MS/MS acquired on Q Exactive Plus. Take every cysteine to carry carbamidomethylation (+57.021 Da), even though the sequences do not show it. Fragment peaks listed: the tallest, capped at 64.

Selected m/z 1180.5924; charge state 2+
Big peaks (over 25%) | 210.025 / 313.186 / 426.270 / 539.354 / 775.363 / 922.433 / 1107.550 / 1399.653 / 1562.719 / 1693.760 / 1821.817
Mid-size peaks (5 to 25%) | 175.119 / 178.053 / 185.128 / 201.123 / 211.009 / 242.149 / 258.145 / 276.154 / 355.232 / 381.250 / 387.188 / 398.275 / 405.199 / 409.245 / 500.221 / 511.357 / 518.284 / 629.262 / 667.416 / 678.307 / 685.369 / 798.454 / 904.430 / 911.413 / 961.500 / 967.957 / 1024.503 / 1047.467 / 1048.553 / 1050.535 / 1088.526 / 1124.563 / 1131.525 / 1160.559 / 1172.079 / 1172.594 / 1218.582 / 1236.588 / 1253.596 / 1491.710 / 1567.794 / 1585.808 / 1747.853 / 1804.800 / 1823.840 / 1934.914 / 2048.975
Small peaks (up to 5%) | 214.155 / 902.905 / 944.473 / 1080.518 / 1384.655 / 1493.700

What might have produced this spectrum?
ALQLLQMYYEGKFPCLEEK (prob. 99%)

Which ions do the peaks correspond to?
276.154 -> y(2) | 405.199 -> y(3) | 518.284 -> y(4) | 678.307 -> y(5) | 775.363 -> y(6) | 922.433 -> y(7) | 1050.535 -> y(8) | 1107.550 -> y(9) | 1236.588 -> y(10) | 1399.653 -> y(11) | 1562.719 -> y(12) | 1693.760 -> y(13) | 1821.817 -> y(14) | 911.413 -> y(14)(2+) | 1934.914 -> y(15) | 967.957 -> y(15)(2+) | 1024.503 -> y(16)(2+) | 1088.526 -> y(17)(2+) | 185.128 -> b(2) | 313.186 -> b(3) | 426.270 -> b(4) | 539.354 -> b(5) | 667.416 -> b(6) | 798.454 -> b(7) | 1585.808 -> b(13) | 258.145 -> y(2)-18 | 387.188 -> y(3)-18 | 904.430 -> y(7)-18 | 1218.582 -> y(10)-18 | 1804.800 -> y(14)-17 | 902.905 -> y(14)-17(2+) | 409.245 -> b(4)-17 | 1567.794 -> b(13)-18 | 398.275 -> a(4) | 511.357 -> a(5) | 1172.079 -> prec-17(2+) | 214.155 -> int. LQ-28 | 242.149 -> int. LQ | 355.232 -> int. LQL | 500.221 -> int. PCLE | 629.262 -> int. PCLEE | 1172.594 -> prec-17(2+) 13C

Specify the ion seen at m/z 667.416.
m/z 667.416 is assigned as b(6), that is, the first 6 residues (ALQLLQ), charge 1+.

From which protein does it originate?
RNA cytidine acetyltransferase (Nat10, Q8K224), residues 644 to 662.

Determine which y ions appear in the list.
y2, y3, y4, y5, y6, y7, y8, y9, y10, y11, y12, y13, y14, y15, y16 and y17.